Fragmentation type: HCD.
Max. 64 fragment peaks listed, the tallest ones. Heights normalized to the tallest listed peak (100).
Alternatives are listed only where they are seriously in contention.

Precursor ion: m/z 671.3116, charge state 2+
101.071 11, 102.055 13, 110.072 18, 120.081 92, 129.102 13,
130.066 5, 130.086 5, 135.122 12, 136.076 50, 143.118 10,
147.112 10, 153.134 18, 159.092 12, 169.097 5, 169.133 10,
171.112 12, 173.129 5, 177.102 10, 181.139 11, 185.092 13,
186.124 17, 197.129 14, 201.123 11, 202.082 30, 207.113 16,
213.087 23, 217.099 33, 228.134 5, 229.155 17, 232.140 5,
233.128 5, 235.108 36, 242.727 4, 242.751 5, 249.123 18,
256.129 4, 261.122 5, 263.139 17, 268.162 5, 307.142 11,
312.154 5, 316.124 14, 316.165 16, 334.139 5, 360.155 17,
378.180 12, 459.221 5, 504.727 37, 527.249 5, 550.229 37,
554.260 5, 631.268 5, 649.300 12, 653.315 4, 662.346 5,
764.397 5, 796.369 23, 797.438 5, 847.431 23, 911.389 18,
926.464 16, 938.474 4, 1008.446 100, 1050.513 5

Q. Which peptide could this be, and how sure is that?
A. FSVPDFVGDAC(+57.02)K [0.99]

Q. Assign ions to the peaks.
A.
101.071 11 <unknown>, 102.055 13 <unknown>, 110.072 18 <unknown>, 120.081 92 <immonium F>, 129.102 13 <y1-H2O>,
130.066 5 <unknown>, 130.086 5 <y1-NH3>, 135.122 12 <unknown>, 136.076 50 <unknown>, 143.118 10 <unknown>,
147.112 10 <y1>, 153.134 18 <unknown>, 159.092 12 <unknown>, 169.097 5 <unknown>, 169.133 10 <internal VP-CO>,
171.112 12 <unknown>, 173.129 5 <unknown>, 177.102 10 <unknown>, 181.139 11 <unknown>, 185.092 13 <internal PD-CO>,
186.124 17 <unknown>, 197.129 14 <internal VP>, 201.123 11 <unknown>, 202.082 30 <unknown>, 207.113 16 <a2>,
213.087 23 <internal PD>, 217.099 33 <b2-H2O>, 228.134 5 <unknown>, 229.155 17 <unknown>, 232.140 5 <unknown>,
233.128 5 <unknown>, 235.108 36 <b2>, 242.727 4 <unknown>, 242.751 5 <unknown>, 249.123 18 <unknown>,
256.129 4 <unknown>, 261.122 5 <unknown>, 263.139 17 <unknown>, 268.162 5 <unknown>, 307.142 11 <y2>,
312.154 5 <internal VPD>, 316.124 14 <unknown>, 316.165 16 <b3-H2O>, 334.139 5 <unknown>, 360.155 17 <internal PDF>,
378.180 12 <y3>, 459.221 5 <internal VPDF>, 504.727 37 <y9²⁺>, 527.249 5 <unknown>, 550.229 37 <y5>,
554.260 5 <y10²⁺>, 631.268 5 <internal PDFVGD>, 649.300 12 <y6>, 653.315 4 <unknown>, 662.346 5 <unknown>,
764.397 5 <unknown>, 796.369 23 <y7>, 797.438 5 <unknown>, 847.431 23 <unknown>, 911.389 18 <y8>,
926.464 16 <unknown>, 938.474 4 <unknown>, 1008.446 100 <y9>, 1050.513 5 <unknown>

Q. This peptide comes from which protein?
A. Major vault protein (MVP, Q14764), residues 562 to 573.